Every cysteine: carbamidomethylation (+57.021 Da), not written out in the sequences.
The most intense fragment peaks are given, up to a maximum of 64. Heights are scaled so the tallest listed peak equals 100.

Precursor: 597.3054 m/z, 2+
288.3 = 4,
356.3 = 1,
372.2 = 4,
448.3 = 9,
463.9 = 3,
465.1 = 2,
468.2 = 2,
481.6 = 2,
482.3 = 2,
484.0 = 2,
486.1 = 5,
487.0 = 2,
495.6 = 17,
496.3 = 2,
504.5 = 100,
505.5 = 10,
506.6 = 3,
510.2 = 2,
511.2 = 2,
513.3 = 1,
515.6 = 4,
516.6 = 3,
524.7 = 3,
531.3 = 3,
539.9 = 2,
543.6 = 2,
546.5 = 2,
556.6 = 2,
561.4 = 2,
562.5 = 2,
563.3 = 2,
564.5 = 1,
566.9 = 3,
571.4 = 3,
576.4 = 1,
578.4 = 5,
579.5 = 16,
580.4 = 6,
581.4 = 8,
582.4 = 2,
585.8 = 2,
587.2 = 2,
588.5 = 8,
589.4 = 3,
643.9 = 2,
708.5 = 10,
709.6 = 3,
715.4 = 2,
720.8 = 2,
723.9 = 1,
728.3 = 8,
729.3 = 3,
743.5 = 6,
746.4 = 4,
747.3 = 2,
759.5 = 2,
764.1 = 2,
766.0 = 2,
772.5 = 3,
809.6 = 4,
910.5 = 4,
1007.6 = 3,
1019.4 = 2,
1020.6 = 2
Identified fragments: y2 at 288.3; y3 at 448.3; y5 at 708.5; y6 at 809.6; y7 at 910.5; y8 at 1007.6; y8(2+) at 504.5; b7 at 746.4; y4-17 at 578.4; y8-18(2+) at 495.6; b6-18 at 581.4; a6 at 571.4; p-18(2+) at 588.5; b6-18+i at 582.4; y5+i at 709.6; b7+i at 747.3
Peptide call: DAPTTLFCLR (0.99)
Modified residues: only the fixed ones; Calculated mass: 1192.5910 Da; Share of listed intensity explained: 57%; Bonds covered: 6 of 9; Source protein: Uncharacterized protein (TB927.1.1470, Q4GZ72); Taxon: Trypanosoma brucei; Precursor neutral mass: 1192.596 Da; Order not fixed by the main ion series: D1-A2, L6-F7, L9-R10

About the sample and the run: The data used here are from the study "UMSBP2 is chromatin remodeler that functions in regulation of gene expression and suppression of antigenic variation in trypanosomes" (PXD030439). Sampled organism(s): Trypanosoma brucei. Experimental condition: material: cell lysate; treatment: affinity pull-down with TbUMSBP2 bait; extract: high-salt eluate, SDS-PAGE gel band, tryptic digest. Enzyme: trypsin. Instrument: LTQ Orbitrap, CID. The fragment scans are low resolution (about ±0.5 m/z).